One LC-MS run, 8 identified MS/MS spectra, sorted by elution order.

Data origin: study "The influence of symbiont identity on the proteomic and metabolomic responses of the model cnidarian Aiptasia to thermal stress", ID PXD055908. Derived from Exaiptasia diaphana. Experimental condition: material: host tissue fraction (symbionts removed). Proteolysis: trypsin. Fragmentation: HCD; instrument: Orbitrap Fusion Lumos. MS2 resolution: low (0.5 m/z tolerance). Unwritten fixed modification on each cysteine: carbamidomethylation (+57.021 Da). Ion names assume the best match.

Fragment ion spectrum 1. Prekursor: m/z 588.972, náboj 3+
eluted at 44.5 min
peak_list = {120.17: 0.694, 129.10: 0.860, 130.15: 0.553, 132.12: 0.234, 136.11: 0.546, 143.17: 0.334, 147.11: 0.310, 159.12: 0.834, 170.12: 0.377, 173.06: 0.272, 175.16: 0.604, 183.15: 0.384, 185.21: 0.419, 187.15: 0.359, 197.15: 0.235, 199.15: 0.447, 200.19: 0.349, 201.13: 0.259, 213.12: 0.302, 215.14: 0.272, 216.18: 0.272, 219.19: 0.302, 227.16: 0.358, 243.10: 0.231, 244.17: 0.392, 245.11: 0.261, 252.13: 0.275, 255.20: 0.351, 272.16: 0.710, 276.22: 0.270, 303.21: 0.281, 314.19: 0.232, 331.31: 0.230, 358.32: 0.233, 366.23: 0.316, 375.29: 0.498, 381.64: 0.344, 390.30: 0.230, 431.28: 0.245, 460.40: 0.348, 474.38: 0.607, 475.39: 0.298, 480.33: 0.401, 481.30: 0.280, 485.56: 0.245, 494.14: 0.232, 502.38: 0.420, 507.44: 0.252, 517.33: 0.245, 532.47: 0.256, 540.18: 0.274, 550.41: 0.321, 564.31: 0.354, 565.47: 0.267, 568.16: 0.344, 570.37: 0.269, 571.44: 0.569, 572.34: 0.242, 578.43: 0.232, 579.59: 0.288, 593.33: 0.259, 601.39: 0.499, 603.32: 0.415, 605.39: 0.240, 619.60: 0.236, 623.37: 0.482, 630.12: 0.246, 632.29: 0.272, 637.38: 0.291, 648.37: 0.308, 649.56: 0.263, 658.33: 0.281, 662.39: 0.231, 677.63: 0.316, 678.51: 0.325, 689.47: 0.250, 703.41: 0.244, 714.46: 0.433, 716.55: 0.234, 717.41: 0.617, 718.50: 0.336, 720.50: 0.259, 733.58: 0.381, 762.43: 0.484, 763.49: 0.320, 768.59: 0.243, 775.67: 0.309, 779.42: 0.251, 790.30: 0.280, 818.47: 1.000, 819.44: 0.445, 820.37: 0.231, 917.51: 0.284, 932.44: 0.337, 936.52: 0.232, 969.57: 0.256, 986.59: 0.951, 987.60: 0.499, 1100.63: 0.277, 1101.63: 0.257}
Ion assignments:
- 175.16: y1
- 276.22: y2
- 375.29: y3
- 474.38: y4
- 603.32: y5
- 717.41: y6
- 818.47: y7
- 986.59: y9
- 494.14: y9++
- 1100.63: y10
- 619.60: y11++
- 733.58: y13++
- 790.30: y14++
- 779.42: b6
- 390.30: b6++
- 969.57: y9-NH3
- 272.16: a2
- 637.38: a5 or b11-H2O++
- 159.12: imm(W)
- 718.50: y6 isotope
- 819.44: y7 isotope
- 987.60: y9 isotope
ID: WIDLHNPATNEVVTR (99%)
Modified residues: none
Elemental formula: C78H121N23O24
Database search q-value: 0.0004
Taxon: Exaiptasia diaphana
Measured neutral mass: 1763.894 Da

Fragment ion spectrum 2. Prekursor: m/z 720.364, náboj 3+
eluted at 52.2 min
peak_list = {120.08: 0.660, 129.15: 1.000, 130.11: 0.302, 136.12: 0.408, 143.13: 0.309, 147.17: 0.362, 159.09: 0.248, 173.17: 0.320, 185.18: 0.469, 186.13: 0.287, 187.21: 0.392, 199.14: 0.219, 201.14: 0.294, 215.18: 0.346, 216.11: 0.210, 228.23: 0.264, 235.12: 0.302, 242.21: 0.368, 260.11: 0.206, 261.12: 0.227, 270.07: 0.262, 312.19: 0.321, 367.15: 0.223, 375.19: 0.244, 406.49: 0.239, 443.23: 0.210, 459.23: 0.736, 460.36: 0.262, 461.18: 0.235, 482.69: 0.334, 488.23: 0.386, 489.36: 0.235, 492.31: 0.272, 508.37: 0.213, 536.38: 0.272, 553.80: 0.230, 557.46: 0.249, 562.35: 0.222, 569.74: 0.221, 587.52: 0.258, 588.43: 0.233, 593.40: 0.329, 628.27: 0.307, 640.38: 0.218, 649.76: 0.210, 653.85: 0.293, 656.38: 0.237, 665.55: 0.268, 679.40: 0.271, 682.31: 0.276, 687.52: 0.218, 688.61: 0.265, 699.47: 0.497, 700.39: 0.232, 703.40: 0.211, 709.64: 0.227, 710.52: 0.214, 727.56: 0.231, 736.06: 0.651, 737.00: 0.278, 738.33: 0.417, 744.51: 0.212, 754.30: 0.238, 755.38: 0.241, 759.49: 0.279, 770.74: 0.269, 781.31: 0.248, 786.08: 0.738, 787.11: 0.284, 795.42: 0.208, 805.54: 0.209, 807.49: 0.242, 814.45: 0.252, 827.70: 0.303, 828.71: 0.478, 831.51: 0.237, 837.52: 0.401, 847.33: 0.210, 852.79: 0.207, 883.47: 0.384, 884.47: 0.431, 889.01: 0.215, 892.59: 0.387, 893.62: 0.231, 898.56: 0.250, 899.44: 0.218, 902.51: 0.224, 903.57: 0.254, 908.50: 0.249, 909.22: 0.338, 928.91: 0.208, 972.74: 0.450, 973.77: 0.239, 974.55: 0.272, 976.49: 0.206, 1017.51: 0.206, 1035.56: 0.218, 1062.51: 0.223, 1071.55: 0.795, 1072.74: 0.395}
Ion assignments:
- 147.17: y1
- 738.33: y7
- 837.52: y8
- 1071.55: y10
- 649.76: y12++
- 736.06: y14++
- 129.15: y1-H2O
- 201.14: y2-NH3
- 199.14: b2-H2O
- 312.19: b3-H2O
- 459.23: b4-H2O
- 593.40: y11++ or b11++
- 974.55: y9 or b9
- 136.12: imm(Y)
- 460.36: b4-H2O isotope
- 1072.74: y10 isotope
ID: ESLM(+15.99)LVTALNPHVGYDNAAK (90%)
Modified residues: oxidation on M4
Elemental formula: C94H151N25O31S
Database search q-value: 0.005
Taxon: Exaiptasia diaphana
Measured neutral mass: 2158.070 Da

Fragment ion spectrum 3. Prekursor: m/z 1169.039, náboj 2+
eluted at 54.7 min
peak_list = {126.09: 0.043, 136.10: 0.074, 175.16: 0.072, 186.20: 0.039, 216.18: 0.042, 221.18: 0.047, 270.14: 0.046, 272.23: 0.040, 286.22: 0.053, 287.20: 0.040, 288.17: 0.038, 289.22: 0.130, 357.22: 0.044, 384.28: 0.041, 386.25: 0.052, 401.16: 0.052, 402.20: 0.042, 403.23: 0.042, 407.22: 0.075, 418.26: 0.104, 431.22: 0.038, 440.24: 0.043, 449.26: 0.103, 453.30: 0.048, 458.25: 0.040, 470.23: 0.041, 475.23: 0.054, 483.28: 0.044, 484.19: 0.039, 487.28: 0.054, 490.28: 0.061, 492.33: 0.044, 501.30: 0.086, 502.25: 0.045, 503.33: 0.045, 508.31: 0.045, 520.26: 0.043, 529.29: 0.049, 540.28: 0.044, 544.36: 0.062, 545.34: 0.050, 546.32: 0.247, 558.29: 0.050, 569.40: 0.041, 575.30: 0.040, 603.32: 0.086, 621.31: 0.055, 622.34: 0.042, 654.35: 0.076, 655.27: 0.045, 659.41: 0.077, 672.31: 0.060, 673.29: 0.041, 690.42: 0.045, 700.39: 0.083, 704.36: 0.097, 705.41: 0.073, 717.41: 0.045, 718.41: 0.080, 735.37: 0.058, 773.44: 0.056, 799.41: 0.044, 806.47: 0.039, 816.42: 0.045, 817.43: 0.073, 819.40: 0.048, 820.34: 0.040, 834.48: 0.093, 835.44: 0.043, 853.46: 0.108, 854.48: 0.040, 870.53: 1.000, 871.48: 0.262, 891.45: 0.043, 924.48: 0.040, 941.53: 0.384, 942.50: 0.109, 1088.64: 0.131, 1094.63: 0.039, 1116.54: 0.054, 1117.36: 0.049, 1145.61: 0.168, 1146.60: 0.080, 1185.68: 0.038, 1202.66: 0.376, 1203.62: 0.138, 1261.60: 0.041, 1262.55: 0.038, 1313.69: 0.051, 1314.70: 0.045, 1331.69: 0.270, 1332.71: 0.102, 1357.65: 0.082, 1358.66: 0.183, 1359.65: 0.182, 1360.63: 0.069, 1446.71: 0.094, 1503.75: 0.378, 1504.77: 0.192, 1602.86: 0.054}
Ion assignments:
- 175.16: y1
- 289.22: y2
- 418.26: y3
- 546.32: y4
- 659.41: y5
- 773.44: y6
- 870.53: y7
- 941.53: y8
- 1088.64: y9
- 1145.61: y10
- 1202.66: y11
- 1331.69: y12
- 1446.71: y13
- 1503.75: y14
- 1602.86: y15
- 221.18: b2
- 449.26: b4
- 520.26: b5
- 621.31: b6
- 735.37: b7
- 834.48: b8
- 891.45: b9
- 272.23: y2-NH3
- 401.16: y3-NH3
- 529.29: y4-NH3
- 853.46: y7-NH3
- 924.48: y8-NH3
- 1185.68: y11-NH3
- 1313.69: y12-H2O
- 431.22: b4-H2O
- 603.32: b6-H2O
- 717.41: b7-H2O
- 718.41: b7-NH3
- 816.42: b8-H2O
- 817.43: b8-NH3
- 492.33: a5
- 806.47: a8
- 835.44: b8 isotope
- 854.48: y7-NH3 isotope
- 871.48: y7 isotope
- 942.50: y8 isotope
- 1146.60: y10 isotope
- 1203.62: y11 isotope
- 1332.71: y12 isotope
- 1504.77: y14 isotope
ID: YGIDATNVGDEGGFAPNIQENR (99%)
Modified residues: none
Elemental formula: C99H149N29O37
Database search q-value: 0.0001
Measured neutral mass: 2336.063 Da

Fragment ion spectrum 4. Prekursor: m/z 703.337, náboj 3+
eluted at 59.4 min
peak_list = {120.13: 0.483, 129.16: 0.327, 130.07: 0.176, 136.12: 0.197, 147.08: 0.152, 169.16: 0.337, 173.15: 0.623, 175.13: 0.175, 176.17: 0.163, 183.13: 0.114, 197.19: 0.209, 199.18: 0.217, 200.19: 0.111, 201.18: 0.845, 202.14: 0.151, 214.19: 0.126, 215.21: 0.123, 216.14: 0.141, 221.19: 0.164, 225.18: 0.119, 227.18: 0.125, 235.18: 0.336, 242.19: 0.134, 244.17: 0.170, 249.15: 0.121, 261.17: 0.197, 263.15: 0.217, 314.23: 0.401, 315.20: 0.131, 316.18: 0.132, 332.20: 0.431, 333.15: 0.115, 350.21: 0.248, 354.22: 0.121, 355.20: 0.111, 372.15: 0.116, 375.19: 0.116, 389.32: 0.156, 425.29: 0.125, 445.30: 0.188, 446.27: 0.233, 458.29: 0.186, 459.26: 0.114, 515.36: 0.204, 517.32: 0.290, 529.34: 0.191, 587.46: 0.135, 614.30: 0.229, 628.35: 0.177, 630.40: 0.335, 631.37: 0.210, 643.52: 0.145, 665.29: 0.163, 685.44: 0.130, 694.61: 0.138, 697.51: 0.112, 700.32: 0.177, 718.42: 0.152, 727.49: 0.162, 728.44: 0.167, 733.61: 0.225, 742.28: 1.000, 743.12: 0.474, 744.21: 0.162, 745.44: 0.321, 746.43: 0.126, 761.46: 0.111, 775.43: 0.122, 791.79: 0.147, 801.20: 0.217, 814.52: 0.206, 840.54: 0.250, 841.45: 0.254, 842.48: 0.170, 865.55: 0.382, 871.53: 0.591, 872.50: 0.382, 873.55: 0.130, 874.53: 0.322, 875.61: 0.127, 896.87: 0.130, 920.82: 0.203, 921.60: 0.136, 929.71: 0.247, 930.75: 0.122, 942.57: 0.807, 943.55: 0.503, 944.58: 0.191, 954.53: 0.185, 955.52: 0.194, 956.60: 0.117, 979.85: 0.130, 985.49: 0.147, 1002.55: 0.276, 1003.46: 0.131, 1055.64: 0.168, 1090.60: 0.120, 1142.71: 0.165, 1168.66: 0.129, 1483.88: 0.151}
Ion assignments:
- 175.13: y1
- 375.19: y3
- 446.27: y4
- 517.32: y5
- 630.40: y6
- 745.44: y7
- 874.53: y8
- 1002.55: y9
- 242.19: b2
- 718.42: b6
- 728.44: y7-NH3
- 985.49: y9-NH3
- 225.18: b2-NH3
- 354.22: b3-NH3
- 425.29: b4-NH3
- 214.19: a2
- 697.51: precursor-H2O+++
- 120.13: imm(F)
- 746.43: y7 isotope
- 875.61: y8 isotope
- 1003.46: y9 isotope
ID: QLEAEFLQM(+15.99)QEDLAAAER (99%)
Modified residues: oxidation on M9
Elemental formula: C89H142N24O33S
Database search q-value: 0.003
Taxon: Exaiptasia diaphana
Measured neutral mass: 2106.989 Da

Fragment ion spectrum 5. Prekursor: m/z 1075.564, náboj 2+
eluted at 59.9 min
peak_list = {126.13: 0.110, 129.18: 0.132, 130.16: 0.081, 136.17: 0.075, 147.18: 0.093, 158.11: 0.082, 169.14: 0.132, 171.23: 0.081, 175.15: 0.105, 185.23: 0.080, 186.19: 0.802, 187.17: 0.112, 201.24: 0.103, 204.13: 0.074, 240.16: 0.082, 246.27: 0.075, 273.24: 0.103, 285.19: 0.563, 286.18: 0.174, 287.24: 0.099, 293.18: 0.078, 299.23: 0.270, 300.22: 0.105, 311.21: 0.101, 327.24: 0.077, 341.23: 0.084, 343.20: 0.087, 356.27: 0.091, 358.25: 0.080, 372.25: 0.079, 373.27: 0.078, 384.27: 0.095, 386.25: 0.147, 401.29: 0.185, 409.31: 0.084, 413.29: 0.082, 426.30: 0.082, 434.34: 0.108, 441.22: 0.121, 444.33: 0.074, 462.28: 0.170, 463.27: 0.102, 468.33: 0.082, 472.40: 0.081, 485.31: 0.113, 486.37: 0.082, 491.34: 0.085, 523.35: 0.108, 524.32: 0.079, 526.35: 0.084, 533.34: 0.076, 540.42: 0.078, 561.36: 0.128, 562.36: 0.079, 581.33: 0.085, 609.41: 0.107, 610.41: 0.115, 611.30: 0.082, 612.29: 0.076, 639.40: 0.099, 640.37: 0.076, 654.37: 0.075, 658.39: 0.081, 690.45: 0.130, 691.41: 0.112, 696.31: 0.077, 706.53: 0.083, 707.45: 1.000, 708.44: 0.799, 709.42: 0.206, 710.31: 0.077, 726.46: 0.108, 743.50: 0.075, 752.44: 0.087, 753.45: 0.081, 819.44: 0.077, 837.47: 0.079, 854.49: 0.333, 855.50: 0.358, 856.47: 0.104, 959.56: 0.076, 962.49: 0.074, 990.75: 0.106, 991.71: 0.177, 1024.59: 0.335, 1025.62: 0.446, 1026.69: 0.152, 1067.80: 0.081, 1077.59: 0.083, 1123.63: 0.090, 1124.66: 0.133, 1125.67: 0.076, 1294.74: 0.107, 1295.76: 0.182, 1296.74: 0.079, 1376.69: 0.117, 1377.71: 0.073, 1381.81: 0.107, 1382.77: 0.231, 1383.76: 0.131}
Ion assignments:
- 147.18: y1
- 246.27: y2
- 409.31: y3
- 523.35: y4
- 610.41: y5
- 707.45: y6
- 854.49: y7
- 1024.59: y9
- 1123.63: y10
- 1294.74: y12
- 1381.81: y13
- 186.19: b2
- 285.19: b3
- 384.27: b4
- 485.31: b5
- 856.47: b9
- 1296.74: b14
- 129.18: y1-H2O
- 837.47: y7-NH3
- 169.14: b2-NH3
- 468.33: b5-NH3
- 639.40: b7-NH3
- 752.44: b8-NH3
- 158.11: a2
- 356.27: a4
- 136.17: imm(Y)
ID: GQVVTGNLSGNVGLFPSNYVK (99%)
Modified residues: none
Elemental formula: C96H152N26O30
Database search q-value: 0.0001
Taxon: Exaiptasia diaphana
Measured neutral mass: 2149.113 Da

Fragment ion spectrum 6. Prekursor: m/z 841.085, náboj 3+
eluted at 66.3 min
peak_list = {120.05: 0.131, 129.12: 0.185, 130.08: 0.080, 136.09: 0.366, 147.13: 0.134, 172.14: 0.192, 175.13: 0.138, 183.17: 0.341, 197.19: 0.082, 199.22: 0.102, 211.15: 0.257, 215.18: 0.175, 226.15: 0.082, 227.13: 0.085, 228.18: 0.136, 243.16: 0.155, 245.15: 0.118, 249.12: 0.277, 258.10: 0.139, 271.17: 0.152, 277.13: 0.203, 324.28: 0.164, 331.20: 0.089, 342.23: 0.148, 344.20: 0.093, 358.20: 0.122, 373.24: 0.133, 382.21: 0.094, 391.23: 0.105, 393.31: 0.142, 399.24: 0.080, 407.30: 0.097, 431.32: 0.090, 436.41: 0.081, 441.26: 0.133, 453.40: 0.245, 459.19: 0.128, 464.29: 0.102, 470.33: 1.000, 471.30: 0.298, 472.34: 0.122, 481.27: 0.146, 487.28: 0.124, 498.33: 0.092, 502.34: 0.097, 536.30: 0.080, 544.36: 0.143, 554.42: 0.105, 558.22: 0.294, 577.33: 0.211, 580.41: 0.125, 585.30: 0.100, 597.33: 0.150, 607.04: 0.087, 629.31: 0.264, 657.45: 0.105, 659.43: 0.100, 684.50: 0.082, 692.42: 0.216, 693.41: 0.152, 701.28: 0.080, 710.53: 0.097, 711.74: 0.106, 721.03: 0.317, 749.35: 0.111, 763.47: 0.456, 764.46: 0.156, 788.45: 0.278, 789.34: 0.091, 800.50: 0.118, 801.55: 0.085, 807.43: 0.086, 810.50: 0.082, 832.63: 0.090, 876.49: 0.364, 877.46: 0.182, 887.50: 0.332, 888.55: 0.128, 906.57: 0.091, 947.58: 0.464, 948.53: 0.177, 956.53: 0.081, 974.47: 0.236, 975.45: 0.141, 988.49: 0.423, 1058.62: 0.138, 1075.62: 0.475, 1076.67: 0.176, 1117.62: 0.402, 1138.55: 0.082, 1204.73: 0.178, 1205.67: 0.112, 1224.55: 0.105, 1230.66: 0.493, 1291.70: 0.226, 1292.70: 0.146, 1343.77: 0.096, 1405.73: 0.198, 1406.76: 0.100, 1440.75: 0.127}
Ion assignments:
- 147.13: y1
- 373.24: y3
- 470.33: y4
- 585.30: y5
- 800.50: y7
- 887.50: y8
- 974.47: y9
- 1224.55: y11
- 906.57: y16++
- 172.14: b2
- 271.17: b3
- 399.24: b4
- 498.33: b5
- 597.33: b6
- 710.53: b7
- 807.43: b8
- 129.12: y1-H2O
- 382.21: b4-NH3
- 481.27: b5-NH3
- 692.42: b7-H2O
- 243.16: a3
- 120.05: imm(F)
- 136.09: imm(Y)
- 471.30: y4 isotope
- 888.55: y8 isotope
- 975.45: y9 isotope
ID: GNVQVVLPFLTESYSSSQDPPEK (99%)
Modified residues: none
Elemental formula: C112H173N27O39
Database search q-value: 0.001
Taxon: Exaiptasia diaphana
Measured neutral mass: 2520.233 Da

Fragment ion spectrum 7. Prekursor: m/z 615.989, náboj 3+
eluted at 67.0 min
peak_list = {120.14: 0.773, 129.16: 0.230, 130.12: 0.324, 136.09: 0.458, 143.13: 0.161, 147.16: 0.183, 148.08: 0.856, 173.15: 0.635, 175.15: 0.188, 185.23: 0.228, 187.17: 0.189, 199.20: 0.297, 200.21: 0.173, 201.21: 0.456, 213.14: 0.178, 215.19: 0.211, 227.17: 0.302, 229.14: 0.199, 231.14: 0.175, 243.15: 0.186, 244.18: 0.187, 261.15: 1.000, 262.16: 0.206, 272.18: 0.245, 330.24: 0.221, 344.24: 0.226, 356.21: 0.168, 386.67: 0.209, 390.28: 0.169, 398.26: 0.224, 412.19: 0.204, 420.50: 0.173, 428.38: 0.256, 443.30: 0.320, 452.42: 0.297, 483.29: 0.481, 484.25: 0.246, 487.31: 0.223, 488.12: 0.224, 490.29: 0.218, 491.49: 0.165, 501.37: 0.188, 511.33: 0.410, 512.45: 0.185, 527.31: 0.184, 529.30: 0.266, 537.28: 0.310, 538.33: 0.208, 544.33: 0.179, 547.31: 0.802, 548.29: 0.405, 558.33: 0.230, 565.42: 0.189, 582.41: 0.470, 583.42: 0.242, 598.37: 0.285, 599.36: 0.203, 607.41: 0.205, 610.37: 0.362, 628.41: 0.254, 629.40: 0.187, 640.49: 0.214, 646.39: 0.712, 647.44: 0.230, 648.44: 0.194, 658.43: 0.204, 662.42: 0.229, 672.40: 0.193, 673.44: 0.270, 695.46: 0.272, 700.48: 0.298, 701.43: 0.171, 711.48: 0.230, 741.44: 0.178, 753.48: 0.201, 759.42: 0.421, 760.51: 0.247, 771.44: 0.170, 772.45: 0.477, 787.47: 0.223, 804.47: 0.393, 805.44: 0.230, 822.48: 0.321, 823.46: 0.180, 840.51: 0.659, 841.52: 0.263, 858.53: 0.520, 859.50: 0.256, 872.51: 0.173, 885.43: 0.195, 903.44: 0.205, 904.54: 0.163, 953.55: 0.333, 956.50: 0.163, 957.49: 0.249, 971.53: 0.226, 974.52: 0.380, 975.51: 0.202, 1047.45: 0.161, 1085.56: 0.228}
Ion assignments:
- 175.15: y1
- 272.18: y2
- 490.29: y4
- 547.31: y5
- 646.39: y6
- 759.42: y7
- 872.51: y8
- 804.47: b7
- 903.44: b8
- 452.42: b8++
- 974.52: b9
- 544.33: b10++
- 529.30: y5-H2O
- 628.41: y6-H2O
- 885.43: b8-H2O
- 443.30: b8-H2O++
- 956.50: b9-H2O
- 741.44: y7-H2O or y14-H2O++
- 610.37: precursor-H2O+++
- 120.14: imm(F)
- 647.44: y6 isotope
- 760.51: y7 isotope
- 805.44: b7 isotope
- 975.51: b9 isotope
ID: QAFDNIDVAILVGAM(+15.99)PR (99%)
Modified residues: oxidation on M15
Elemental formula: C81H132N22O25S
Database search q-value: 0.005
Taxon: Exaiptasia diaphana
Measured neutral mass: 1844.945 Da

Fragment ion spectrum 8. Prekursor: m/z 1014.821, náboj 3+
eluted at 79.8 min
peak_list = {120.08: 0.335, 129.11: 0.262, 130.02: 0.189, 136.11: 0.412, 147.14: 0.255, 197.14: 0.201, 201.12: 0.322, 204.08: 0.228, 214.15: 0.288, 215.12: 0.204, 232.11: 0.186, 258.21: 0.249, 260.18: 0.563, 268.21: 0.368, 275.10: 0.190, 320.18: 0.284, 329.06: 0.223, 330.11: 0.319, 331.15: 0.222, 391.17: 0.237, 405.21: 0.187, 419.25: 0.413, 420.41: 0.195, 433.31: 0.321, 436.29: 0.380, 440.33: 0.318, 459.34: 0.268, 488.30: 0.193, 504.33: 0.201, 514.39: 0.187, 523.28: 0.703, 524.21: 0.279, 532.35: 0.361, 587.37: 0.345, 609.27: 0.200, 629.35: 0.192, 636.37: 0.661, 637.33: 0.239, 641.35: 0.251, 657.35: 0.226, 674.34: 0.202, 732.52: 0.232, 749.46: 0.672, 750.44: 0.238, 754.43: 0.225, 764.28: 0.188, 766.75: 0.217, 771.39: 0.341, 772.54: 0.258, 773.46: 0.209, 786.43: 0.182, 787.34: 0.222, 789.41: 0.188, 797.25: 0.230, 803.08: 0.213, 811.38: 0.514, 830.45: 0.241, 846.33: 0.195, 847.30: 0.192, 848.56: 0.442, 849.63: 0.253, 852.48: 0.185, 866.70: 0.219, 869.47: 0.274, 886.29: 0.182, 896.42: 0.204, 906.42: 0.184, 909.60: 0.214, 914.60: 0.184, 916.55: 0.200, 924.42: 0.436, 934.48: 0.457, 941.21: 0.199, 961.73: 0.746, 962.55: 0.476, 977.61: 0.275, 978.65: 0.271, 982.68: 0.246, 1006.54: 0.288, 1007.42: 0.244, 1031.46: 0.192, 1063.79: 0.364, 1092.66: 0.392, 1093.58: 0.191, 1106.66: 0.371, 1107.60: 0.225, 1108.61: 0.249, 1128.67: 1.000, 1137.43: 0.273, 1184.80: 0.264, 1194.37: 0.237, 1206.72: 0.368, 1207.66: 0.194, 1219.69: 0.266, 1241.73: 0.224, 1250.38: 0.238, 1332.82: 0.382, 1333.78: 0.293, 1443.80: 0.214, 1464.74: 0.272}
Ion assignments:
- 232.11: y2
- 436.29: y4
- 523.28: y5
- 636.37: y6
- 749.46: y7
- 848.56: y8
- 977.61: y9
- 1092.66: y10
- 1206.72: y11
- 1464.74: y13
- 789.41: y14++
- 433.31: b4
- 532.35: b5
- 629.35: b6
- 1332.82: b24++
- 214.15: y2-H2O
- 419.25: y4-NH3
- 197.14: b2-H2O
- 268.21: b3-H2O
- 514.39: b5-H2O
- 258.21: a3
- 504.33: a5
- 830.45: a8 or y8-H2O
- 120.08: imm(F)
- 136.11: imm(Y)
- 524.21: y5 isotope
- 637.33: y6 isotope
- 750.44: y7 isotope
- 849.63: y8 isotope
- 1093.58: y10 isotope
ID: ITAFVPNDGCLNYIEENDEVLISGFGR (99%)
Modified residues: only the fixed ones
Elemental formula: C134H204N34O45S
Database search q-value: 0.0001
Taxon: Exaiptasia diaphana
Measured neutral mass: 3041.441 Da